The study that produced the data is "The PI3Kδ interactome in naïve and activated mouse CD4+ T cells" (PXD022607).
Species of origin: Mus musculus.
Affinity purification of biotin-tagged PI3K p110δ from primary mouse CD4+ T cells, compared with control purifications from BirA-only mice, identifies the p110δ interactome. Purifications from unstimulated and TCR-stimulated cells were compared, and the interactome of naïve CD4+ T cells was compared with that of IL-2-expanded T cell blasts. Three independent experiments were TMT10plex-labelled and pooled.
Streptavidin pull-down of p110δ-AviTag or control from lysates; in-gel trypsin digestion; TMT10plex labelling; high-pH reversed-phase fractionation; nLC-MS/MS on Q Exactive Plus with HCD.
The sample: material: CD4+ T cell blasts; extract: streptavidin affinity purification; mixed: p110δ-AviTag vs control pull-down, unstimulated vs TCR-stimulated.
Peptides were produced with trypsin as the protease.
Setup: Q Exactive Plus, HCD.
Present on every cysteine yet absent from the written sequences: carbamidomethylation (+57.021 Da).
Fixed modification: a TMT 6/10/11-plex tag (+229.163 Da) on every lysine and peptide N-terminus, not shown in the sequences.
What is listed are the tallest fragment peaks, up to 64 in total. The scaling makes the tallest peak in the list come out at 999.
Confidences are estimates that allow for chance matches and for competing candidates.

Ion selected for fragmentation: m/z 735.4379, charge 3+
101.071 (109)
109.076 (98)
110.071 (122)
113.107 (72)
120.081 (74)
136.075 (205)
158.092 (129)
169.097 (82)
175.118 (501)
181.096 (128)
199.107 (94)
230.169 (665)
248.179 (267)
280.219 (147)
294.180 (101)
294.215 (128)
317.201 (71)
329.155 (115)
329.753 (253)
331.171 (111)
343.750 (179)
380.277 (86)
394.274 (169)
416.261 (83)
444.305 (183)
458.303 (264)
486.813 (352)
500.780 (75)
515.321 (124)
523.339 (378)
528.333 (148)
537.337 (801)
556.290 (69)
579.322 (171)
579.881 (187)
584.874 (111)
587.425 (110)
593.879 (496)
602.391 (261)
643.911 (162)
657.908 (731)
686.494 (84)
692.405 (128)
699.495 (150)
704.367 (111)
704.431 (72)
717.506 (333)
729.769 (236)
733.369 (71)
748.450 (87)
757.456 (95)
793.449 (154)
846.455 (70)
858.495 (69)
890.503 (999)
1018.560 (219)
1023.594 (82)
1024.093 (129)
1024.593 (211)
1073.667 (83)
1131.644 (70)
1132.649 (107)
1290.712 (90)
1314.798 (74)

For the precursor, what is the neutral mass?
2203.292 Da, calculated as (m/z − 1.00728) × 3.

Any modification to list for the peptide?
The answer is no.

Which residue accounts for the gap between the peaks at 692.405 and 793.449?
The distance between the peaks is 101.044, which fits the residue mass of threonine (T), 101.048.

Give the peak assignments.
mz,ion
890.503,y7+
537.337,b6++
657.908,b8++
230.169,tag ion
175.118,y1+
593.879,b7++
486.813,b5++
458.303,b4++
729.769,p-NH3+++
1018.560,y8+
136.075,imm Y
343.750,b2++
579.322,y4+
394.274,b3++
793.449,y6+
528.333,b6-H2O++
158.092,y1-NH3+
692.405,y5+
294.215,b1++
181.096,internal PT-H2O
584.874,b7-H2O++
587.425,b1+
101.071,imm Q
199.107,internal PT
748.450,b10-NH3++
686.494,b2+
416.261,y3+
1073.667,b6+
500.780,y8-H2O++
1314.798,b8+
1131.644,y9+

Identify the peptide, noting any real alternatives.
KVTQGTLQPTLYQIR
Match probability: 99%

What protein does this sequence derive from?
Protein flightless-1 homolog (Flii, Q9JJ28), residues 1048 to 1062.